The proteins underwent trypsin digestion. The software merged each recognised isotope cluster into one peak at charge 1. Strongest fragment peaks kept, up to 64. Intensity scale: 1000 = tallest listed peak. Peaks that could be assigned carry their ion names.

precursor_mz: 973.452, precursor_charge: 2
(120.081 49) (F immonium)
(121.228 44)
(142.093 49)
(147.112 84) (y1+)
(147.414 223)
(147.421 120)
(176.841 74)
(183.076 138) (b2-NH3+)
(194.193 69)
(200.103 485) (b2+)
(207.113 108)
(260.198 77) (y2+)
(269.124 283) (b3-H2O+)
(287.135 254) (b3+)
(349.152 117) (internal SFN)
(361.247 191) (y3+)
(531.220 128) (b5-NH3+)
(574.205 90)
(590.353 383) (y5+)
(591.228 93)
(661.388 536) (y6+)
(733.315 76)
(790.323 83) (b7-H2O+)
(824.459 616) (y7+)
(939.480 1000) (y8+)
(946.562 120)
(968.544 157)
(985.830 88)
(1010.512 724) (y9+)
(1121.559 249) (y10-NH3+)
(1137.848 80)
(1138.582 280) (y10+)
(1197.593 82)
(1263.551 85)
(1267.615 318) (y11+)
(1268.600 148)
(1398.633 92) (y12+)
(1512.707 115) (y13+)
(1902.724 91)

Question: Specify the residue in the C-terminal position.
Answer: K (lysine).

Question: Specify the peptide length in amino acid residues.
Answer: It has 17 residues.

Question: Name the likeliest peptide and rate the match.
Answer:
1. AQSFNMEQAN[+0.9840]YATQTLK (0.99)

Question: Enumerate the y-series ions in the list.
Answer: y1, y2, y3, y5, y6, y7, y8, y9, y10, y11, y12 and y13.

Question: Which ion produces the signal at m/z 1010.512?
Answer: Peak at m/z 1010.512, assigned y9+: the last 9 residues (ANYATQTLK), charge 1+.

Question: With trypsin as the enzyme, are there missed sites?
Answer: No missed sites.